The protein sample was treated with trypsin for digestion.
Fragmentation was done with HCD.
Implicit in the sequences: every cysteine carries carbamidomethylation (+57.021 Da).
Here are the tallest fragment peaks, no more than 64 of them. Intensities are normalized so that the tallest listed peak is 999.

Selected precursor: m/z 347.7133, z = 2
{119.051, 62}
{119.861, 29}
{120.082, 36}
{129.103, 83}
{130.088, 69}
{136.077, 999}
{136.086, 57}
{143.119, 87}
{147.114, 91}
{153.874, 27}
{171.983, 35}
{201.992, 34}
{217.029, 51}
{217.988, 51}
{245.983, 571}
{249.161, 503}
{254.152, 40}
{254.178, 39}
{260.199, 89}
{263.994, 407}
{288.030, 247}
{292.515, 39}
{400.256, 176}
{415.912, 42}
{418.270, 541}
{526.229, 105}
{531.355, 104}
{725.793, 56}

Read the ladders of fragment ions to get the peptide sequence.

Charge 2+ and m/z 347.7133 put the neutral mass of the precursor at 693.412 Da.

Start at 19.018 (water plus a proton) and follow the y series from the C-terminus:
y1 147.114: +128.096 = K
y2 260.199: +113.085 = L/I
y4 418.270: +158.071 = maybe A + S, or G + T; order not shown
y5 531.355: +113.085 = L/I
Delta (MH+ - last y): 163.06 = Y

What the steps support is YL<158.071>LK; they leave the rest open. Leu and Ile weigh the same, so both are written L.

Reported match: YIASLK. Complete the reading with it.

AS accounts for the 158.071 gap (calc. 158.069).
The whole peptide comes to 693.406 Da, against 693.412 measured.

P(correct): 90%
Labelled peaks:
129.103,y1-H2O
130.088,y1-NH3
136.077,Imm-Y
147.114,y1
249.161,a2
260.199,y2
400.256,y4-H2O
418.270,y4
531.355,y5